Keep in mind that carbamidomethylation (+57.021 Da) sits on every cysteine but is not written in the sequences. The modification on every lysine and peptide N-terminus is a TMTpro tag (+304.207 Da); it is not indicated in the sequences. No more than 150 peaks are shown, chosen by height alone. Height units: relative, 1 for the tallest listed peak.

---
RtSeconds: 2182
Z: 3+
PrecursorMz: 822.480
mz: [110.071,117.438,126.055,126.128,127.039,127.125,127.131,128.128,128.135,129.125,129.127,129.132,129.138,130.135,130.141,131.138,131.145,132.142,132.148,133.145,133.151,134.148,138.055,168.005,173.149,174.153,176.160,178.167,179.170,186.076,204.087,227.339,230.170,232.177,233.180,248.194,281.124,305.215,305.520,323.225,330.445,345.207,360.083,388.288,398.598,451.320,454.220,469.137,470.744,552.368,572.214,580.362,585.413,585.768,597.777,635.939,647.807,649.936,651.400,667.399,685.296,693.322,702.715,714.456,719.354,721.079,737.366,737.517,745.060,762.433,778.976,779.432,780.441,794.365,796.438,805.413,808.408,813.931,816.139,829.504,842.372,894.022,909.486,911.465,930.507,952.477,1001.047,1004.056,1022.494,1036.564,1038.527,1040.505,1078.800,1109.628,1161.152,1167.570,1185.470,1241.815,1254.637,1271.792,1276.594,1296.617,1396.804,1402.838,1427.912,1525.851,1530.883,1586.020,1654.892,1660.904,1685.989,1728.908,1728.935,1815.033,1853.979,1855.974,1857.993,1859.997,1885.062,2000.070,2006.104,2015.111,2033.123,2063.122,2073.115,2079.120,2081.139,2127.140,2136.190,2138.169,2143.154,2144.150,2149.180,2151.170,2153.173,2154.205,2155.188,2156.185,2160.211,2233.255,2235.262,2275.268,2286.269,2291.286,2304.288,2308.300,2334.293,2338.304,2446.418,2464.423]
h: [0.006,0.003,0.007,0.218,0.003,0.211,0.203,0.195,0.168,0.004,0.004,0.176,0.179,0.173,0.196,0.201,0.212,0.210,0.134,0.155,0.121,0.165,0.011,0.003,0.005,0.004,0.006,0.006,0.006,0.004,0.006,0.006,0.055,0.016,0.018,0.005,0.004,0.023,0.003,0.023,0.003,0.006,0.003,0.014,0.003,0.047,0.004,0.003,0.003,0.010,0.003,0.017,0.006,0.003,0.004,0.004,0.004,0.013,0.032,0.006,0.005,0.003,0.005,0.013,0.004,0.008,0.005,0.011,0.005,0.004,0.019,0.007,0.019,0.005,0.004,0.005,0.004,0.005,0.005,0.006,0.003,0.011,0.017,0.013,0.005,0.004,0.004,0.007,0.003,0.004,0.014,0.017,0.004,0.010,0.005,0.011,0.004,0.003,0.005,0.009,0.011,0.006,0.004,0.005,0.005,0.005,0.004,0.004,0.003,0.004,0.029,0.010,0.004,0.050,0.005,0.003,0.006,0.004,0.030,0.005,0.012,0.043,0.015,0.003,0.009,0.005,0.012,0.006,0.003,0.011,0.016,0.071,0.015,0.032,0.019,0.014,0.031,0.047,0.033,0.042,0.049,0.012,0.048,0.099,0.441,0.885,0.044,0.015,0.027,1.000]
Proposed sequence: KKEEEEEAEK
Probability correct: 0.90
Other candidates: none
Calculated mass: 2464.4167 Da | Bonds covered: 9 of 9 | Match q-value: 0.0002 | Protein match: Electroneutral sodium bicarbonate exchanger 1 (Slc4a8, Q6RVG2) | Residues: 1021-1030 | Organism: Rattus norvegicus | Precursor neutral mass: 2464.418 Da | Order not shown by the fragments: none
Ion assignments:
126.128	tag reporter
127.125	tag reporter
127.131	tag reporter
128.128	tag reporter
128.135	tag reporter
129.125	tag reporter
129.127	tag reporter
129.132	tag reporter
129.138	tag reporter
130.135	tag reporter
130.141	tag reporter
131.138	tag reporter
131.145	tag reporter
132.142	tag reporter
132.148	tag reporter
133.145	tag reporter
133.151	tag reporter
134.148	tag reporter
305.215	intact tag
451.320	y1
580.362	y2
585.413	b2^2+
649.936	b3^2+
651.400	y3
714.456	b4^2+
737.517	b1
762.433	y4-H2O
778.976	b5^2+
780.441	y4
909.486	y5
1038.527	y6
1167.570	y7
1296.617	y8
1427.912	b4
1685.989	b6
1728.908	y9
1815.033	b7
2015.111	b9

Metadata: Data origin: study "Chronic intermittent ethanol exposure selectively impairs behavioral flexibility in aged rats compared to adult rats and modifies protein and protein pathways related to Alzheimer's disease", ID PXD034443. Sample source (organism): Rattus norvegicus. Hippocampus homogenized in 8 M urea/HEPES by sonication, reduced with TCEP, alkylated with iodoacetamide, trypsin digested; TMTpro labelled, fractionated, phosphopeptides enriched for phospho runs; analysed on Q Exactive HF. Sample conditions: material: hippocampus; time: young adult (8 weeks old at start); tmt mix: ethanol gavage and water gavage rats; fraction: 1. Digestion protease: trypsin. The instrument was Q Exactive HF.